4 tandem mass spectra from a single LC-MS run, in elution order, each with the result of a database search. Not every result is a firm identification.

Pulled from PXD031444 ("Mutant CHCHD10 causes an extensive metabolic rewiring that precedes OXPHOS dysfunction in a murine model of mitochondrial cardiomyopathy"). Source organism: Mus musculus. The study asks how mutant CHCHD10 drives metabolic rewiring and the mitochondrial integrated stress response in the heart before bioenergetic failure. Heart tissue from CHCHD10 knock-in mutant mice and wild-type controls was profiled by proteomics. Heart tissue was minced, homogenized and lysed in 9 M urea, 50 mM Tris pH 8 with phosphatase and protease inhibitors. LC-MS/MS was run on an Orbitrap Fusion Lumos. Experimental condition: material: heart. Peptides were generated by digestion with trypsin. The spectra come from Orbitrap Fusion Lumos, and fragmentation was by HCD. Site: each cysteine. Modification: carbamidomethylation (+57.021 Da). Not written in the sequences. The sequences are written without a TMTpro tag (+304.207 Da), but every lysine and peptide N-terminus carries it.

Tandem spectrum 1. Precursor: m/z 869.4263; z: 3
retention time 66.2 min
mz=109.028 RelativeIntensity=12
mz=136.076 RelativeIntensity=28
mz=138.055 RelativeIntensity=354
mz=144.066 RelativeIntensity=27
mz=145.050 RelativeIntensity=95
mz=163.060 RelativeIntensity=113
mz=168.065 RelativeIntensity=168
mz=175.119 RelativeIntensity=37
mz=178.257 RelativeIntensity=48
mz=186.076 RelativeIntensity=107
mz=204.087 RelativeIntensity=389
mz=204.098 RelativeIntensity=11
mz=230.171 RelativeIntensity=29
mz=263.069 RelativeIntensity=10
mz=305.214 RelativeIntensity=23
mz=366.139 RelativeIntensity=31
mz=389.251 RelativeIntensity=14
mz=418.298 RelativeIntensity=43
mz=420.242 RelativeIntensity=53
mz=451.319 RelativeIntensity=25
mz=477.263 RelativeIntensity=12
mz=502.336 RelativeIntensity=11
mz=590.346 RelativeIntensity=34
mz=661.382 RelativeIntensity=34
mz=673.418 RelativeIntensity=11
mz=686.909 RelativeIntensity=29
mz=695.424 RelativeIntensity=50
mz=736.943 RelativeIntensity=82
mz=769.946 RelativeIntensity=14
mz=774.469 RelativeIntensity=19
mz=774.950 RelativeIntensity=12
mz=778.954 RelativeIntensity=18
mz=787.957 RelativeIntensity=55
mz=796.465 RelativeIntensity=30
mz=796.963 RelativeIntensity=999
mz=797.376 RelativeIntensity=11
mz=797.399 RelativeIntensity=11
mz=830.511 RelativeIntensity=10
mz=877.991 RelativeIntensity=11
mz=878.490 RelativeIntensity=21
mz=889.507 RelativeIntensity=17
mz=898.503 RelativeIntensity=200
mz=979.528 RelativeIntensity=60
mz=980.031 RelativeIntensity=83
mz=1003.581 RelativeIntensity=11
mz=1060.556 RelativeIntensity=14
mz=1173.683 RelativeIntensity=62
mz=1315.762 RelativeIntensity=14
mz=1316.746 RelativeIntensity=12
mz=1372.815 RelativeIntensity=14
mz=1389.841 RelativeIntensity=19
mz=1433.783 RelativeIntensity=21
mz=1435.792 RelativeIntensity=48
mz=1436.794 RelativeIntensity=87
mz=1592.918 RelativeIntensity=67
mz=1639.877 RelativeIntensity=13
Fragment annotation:
HexNAc fragment 138.055
HexNAc fragment 144.066
HexNAc-2H2O 168.065
y1 175.119
HexNAc-H2O 186.076
HexNAc 204.087
intact tag 305.214
HexHexNAc 366.139
y3 389.251
b1 420.242
b2 477.263
y4 502.336
b3 590.346
b4 661.382
Y0^2 695.424
b5 774.469
Y1^2 796.963
Y2^2 898.503
Y3^2 979.528
Y3^2 isotope 980.031
Y4^2 1060.556
Y0 1389.841
Y1 1592.918
Ranked matches:
  DGLALN[Glycan:HexNAc2Hex5]LTLR, 0.90
Protein match: Laminin subunit beta-2 (Lamb2, Q61292)
Residues: 1304-1313

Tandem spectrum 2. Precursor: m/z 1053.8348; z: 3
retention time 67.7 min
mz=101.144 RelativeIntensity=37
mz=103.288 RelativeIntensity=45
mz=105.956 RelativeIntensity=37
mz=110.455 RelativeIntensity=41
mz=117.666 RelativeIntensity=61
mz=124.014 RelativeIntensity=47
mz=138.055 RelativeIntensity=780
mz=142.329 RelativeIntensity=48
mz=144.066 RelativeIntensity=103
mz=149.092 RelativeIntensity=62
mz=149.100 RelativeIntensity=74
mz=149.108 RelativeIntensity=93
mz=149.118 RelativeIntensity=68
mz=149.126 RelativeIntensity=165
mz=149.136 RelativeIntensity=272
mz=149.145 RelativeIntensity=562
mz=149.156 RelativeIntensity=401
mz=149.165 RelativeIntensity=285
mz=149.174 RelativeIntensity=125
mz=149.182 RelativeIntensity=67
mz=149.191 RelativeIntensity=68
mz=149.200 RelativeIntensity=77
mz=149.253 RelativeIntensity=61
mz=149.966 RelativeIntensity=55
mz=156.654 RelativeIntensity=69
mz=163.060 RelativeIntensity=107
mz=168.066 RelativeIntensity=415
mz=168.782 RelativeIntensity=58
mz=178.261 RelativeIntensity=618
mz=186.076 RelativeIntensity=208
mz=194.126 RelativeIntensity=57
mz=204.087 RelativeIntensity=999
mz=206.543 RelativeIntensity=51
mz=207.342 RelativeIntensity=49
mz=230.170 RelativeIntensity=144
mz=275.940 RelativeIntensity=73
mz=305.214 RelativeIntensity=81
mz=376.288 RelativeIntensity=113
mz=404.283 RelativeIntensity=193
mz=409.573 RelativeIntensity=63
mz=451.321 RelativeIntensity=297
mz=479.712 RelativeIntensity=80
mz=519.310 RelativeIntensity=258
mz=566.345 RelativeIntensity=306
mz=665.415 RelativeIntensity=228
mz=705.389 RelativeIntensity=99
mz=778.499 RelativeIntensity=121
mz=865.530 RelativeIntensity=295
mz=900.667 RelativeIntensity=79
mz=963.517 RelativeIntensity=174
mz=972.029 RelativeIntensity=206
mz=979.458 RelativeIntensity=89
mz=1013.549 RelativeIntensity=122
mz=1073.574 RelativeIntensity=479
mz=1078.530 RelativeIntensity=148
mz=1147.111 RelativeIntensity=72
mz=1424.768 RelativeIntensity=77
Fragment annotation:
HexNAc fragment 138.055
HexNAc fragment 144.066
HexNAc-2H2O 168.066
HexNAc-H2O 186.076
HexNAc 204.087
intact tag 305.214
a1 376.288
b1 404.283
y1 451.321
b2 519.310
y2 566.345
y3 665.415
b3 705.389
y4 778.499
y5 865.530
Y0^2 972.029
b5 979.458
Y1^2 1073.574
b6 1078.530
Ranked matches:
  VDWCN[Glycan:HexNAc2Hex5]VSLVDK, 0.90
Protein match: Alpha-sarcoglycan (Sgca, P82350)
Residues: 242-252

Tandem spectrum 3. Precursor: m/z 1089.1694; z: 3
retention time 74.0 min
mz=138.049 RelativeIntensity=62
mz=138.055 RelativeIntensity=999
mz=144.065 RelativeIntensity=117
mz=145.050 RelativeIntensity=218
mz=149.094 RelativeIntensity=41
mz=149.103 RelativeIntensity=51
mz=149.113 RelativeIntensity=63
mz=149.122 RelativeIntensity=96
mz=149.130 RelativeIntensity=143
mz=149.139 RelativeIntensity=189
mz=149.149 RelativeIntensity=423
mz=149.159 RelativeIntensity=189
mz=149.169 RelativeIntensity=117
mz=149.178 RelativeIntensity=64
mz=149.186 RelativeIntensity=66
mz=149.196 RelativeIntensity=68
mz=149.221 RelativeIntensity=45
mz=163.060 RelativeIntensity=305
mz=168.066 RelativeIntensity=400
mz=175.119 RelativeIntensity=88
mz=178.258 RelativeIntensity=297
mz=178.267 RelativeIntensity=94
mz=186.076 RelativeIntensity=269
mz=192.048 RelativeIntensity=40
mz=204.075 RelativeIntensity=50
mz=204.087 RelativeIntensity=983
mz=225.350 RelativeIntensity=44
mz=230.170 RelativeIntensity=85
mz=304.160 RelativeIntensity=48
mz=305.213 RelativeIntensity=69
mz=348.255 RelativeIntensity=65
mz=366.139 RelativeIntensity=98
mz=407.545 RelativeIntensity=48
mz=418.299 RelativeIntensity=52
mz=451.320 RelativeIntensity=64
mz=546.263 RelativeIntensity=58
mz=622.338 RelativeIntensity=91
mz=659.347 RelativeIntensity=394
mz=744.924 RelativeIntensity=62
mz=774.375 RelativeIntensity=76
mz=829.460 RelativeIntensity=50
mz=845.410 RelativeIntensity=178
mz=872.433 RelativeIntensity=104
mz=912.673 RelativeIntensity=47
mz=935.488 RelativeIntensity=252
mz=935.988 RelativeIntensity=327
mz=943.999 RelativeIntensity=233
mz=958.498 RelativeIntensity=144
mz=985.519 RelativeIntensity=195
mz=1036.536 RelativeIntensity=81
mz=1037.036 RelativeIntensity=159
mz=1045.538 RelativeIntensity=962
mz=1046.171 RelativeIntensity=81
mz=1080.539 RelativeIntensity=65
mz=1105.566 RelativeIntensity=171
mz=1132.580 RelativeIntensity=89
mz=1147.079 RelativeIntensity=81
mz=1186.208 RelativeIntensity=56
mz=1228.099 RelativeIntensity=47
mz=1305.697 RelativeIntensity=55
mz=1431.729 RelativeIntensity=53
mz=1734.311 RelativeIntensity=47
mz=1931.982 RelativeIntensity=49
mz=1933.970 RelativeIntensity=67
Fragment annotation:
HexNAc fragment 138.055
HexNAc fragment 144.065
HexNAc-2H2O 168.066
y1 175.119
HexNAc-H2O 186.076
HexNAc 204.087
y2 304.160
intact tag 305.213
HexHexNAc 366.139
y4 546.263
y5 659.347
y6 774.375
y7 845.410
Y0^2 943.999
y8 958.498
Y1^2 1045.538
y9 1105.566
Y2^2 1147.079
Y3^2 1228.099
Ranked matches:
  NYSIFLADINQER plus an N-glycan near 1379 Da; its composition is open, 0.90

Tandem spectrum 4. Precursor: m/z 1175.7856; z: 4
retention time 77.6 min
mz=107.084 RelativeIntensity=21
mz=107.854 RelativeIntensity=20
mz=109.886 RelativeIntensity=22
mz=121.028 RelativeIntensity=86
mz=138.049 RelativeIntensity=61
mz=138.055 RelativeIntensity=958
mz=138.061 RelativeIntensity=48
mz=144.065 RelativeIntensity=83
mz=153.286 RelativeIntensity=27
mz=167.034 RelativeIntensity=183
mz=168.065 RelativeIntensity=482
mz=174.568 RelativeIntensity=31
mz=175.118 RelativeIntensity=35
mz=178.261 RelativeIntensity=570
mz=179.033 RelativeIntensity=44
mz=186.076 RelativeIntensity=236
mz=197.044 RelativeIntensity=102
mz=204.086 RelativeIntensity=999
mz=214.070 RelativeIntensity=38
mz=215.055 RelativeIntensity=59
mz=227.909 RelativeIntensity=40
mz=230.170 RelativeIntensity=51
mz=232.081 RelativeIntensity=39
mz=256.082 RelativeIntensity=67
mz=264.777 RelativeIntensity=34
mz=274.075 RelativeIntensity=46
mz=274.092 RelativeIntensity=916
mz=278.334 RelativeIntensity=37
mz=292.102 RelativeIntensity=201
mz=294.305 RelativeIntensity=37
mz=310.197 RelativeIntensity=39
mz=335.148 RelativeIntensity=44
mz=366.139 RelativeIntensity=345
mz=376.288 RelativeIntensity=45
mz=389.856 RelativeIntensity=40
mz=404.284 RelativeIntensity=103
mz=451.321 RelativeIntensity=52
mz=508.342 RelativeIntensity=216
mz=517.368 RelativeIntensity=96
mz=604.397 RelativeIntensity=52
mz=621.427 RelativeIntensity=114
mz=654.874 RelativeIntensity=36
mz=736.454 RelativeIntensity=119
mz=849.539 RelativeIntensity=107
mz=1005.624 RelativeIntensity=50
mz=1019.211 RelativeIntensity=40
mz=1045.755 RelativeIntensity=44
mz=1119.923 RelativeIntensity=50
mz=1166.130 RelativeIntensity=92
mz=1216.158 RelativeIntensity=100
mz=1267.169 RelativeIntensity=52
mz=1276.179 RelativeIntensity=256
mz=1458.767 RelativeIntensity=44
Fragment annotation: none
Ranked matches: unidentified